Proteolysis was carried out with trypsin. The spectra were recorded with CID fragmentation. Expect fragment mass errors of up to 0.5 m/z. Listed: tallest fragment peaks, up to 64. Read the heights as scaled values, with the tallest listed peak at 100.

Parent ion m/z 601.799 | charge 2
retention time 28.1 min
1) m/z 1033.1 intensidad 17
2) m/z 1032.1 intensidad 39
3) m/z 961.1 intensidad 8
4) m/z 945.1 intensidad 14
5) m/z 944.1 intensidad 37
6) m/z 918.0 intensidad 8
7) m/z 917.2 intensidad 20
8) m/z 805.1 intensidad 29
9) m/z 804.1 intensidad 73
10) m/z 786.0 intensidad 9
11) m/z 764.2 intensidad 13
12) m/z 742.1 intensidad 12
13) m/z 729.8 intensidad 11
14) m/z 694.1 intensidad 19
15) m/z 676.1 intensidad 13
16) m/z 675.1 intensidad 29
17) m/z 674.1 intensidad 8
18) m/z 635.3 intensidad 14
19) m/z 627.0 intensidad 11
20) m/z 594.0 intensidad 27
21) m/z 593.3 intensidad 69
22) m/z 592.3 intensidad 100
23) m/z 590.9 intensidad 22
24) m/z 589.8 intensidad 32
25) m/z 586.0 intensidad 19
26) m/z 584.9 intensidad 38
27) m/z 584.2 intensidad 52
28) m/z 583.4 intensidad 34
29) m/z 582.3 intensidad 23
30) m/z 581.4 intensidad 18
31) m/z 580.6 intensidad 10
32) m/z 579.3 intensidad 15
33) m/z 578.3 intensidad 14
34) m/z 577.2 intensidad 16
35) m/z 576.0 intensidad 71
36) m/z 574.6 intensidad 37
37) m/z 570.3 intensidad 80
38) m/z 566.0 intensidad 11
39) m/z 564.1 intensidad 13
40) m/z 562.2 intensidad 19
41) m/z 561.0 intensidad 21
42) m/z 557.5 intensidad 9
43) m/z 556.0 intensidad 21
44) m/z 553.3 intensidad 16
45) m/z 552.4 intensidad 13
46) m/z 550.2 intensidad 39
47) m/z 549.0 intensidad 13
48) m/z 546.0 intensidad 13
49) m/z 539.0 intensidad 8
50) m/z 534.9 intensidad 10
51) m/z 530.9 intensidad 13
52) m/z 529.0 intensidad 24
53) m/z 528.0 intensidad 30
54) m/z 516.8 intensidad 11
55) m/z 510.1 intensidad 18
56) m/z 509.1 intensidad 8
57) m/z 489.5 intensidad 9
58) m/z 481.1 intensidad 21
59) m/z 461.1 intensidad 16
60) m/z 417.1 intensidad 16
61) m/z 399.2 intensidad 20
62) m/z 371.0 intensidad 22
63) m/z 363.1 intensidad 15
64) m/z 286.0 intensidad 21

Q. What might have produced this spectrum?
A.
  VADIEVDGQEK: firm, 99%

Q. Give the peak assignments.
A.
ion	m/z
b3	286.0
a4	371.0
b4	399.2
y4	461.1
b5-18	510.1
y9^2+	516.8
b5	528.0
y5	576.0
y5 M+1	577.2
precursor-18^2+	592.3
b6	627.0
y6	675.1
y6 M+1	676.1
b7	742.1
y7	804.1
y7 M+1	805.1
y8	917.2
y9	1032.1
y9 M+1	1033.1

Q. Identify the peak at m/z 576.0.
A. You are looking at y5 at m/z 576.0, which corresponds to the last 5 residues (DGQEK), charge 1+.

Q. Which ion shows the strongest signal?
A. For m/z 592.3, the assignment is precursor-18^2+: the whole peptide after loss of water.